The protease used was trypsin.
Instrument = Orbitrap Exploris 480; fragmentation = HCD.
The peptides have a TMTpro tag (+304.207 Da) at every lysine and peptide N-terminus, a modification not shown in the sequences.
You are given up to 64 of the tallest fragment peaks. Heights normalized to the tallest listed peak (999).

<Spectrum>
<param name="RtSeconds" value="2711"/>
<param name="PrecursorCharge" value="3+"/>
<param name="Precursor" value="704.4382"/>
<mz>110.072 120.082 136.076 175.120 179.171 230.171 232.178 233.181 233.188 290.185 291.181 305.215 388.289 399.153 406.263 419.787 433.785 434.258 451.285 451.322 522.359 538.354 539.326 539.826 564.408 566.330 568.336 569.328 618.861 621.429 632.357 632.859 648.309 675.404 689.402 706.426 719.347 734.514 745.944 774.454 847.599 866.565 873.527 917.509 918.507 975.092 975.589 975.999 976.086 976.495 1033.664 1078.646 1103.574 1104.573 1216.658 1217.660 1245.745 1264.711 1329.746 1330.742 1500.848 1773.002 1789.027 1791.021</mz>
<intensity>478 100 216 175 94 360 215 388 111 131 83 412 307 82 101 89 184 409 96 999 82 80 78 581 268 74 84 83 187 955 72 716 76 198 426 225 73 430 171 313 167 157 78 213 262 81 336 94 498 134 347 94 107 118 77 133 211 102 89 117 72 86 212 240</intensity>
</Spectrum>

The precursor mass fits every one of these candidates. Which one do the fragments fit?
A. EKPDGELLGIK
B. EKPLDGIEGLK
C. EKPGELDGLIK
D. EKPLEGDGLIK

Chosen: A (EKPDGELLGIK).

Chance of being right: 99%
Annotated peaks: [(305.215, "intact tag"), (399.153, "PDGE internal"), (406.263, "a1"), (433.785, "b2++"), (434.258, "b1"), (451.322, "y1"), (539.826, "b4++"), (564.408, "y2"), (568.336, "b5++"), (621.429, "y3"), (632.859, "b6++"), (689.402, "b7++"), (734.514, "y4"), (745.944, "b8++"), (774.454, "b9++"), (847.599, "y5"), (866.565, "b2"), (1033.664, "y7"), (1078.646, "b4"), (1245.745, "y9"), (1264.711, "b6")]